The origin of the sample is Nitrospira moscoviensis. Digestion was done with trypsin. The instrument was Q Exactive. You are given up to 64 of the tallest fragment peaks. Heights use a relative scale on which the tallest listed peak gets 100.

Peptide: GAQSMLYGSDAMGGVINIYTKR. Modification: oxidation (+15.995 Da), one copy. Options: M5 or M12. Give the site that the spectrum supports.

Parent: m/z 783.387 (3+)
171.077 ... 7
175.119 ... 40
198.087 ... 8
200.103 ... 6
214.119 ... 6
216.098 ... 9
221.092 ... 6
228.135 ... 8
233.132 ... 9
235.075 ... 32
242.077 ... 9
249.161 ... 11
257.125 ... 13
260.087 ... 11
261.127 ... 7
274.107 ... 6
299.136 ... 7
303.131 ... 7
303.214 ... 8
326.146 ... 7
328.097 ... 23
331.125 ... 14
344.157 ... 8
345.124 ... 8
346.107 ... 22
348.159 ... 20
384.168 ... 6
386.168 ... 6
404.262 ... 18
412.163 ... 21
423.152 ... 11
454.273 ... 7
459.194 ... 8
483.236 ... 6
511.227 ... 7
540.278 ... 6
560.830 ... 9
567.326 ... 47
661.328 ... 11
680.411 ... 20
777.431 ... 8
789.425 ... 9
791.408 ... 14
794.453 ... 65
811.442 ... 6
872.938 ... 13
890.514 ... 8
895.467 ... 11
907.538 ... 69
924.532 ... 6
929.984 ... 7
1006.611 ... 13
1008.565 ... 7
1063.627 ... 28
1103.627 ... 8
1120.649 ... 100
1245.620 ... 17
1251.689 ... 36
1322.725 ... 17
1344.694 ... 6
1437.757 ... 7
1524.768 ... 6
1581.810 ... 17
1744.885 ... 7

For y11 at 1251.689, y12 at 1322.725 and y15 at 1581.810, M5 gives a match and placement on M12 gives none. Localized to M5: GAQSM(ox)LYGSDAMGGVINIYTKR.

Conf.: firm, 99%
Identified fragments: 175.12 [y1], 303.21 [y2], 404.26 [y3], 567.33 [y4], 680.41 [y5], 794.45 [y6], 907.54 [y7], 454.27 [y7^2+], 1006.61 [y8], 1063.63 [y9], 1120.65 [y10], 560.83 [y10^2+], 1251.69 [y11], 1322.73 [y12], 1437.76 [y13], 1581.81 [y15], 791.41 [y15^2+], 1744.89 [y16], 872.94 [y16^2+], 257.13 [b3], 344.16 [b4], 777.43 [y6-17], 890.51 [y7-17], 1103.63 [y10-17], 326.15 [b4-18], 540.28 [b6-64], 198.09 [internal QS-18], 200.10 [internal AQ], 214.12 [internal GGV], 216.10 [internal QS], 221.09 [internal YG], 228.14 [internal IN], 233.13 [internal M(ox)L-28], 235.08 [internal SM(ox)], 242.08 [internal GSD-18], 260.09 [internal GSD], 261.13 [internal M(ox)L], 331.13 [internal GSDA], 348.16 [internal SM(ox)L], 423.15 [internal YGSD], 511.23 [internal SM(ox)LY]